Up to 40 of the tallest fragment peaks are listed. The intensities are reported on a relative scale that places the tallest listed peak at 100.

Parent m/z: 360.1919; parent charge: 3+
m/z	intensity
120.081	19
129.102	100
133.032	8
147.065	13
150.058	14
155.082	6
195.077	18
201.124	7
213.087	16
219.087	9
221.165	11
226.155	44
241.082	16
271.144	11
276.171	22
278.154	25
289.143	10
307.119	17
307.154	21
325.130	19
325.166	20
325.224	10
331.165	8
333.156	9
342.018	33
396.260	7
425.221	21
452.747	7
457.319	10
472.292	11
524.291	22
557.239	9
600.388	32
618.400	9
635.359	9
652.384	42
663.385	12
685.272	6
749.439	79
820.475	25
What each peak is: 150.06: y1; 278.15: y2; 425.22: y3; 524.29: y4; 652.38: y5; 749.44: y6; 820.48: y7; 635.36: y5-NH3; 241.08: b2-H2O; 325.22: PKV internal; 396.26: APKV internal; 472.29: PKVF internal; 600.39: PKVFK internal; 120.08: imm. F
Likeliest peptide: EEAPKVFKM - secure, 99%
Calculated monoisotopic mass: 1077.5529 Da
Matched intensity: 42%
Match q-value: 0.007
Protein match: Complex I assembly factor TMEM126B, mitochondrial (TMEM126B, Q8IUX1)
Observed mass: 1077.554 Da
Order not shown by the fragments: none

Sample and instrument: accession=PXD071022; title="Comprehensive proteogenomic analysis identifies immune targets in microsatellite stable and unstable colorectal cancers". The sample under study is from Homo sapiens. Recorded for this sample: material: primary tumor tissue (colon); clinical group: colorectal signet ring cell carcinoma; extract: HLA class I peptides (W6/32 immunoprecipitation). Protease: none. The instrument in this experiment was Orbitrap Ascend.